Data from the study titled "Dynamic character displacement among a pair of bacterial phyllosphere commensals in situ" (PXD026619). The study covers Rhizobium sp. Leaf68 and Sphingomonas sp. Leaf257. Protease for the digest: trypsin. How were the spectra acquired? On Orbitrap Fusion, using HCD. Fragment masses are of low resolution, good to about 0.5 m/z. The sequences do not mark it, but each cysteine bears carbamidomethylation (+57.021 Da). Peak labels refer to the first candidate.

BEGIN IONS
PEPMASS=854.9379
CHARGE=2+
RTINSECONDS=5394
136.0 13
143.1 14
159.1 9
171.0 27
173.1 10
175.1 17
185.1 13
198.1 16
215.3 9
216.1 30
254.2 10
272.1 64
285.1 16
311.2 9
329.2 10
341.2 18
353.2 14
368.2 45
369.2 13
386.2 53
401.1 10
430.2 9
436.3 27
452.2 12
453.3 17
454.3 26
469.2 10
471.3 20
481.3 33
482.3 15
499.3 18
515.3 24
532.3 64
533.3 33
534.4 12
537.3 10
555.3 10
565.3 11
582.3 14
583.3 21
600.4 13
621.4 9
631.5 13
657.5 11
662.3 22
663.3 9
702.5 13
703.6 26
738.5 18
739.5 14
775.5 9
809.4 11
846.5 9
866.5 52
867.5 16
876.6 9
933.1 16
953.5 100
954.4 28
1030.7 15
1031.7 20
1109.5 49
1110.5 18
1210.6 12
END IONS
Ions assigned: y8 = 953.5; y2 = 272.1; b4 = 386.2; y7 = 866.5; y10 = 1109.5; b4-H2O = 368.2; b5-H2O = 481.3; y8 13C = 954.4; b2 = 171.0; y4 = 515.3; y5 = 662.3; b6-NH3 = 583.3; a5 = 471.3; b8-H2O = 738.5; y10 13C = 1110.5; b5 = 499.3; y1 = 175.1; y7 13C = 867.5; b3 = 285.1; b6-H2O = 582.3; a2 = 143.1; b6 = 600.4; y11 = 1210.6; b7 = 657.5; y6 = 809.4; y10^2 = 555.3; y2-H2O = 254.2; y3 = 401.1; y5 13C = 663.3
Matches:
* GLNTLTGVSGFFNEPR (confident, 99%)
Modifications: none; Elemental formula: C76H117N21O24; Backbone bonds with an ion: 14 of 15; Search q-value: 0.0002; Observed mass: 1707.861 Da; Residues the ladder does not order: G1-L2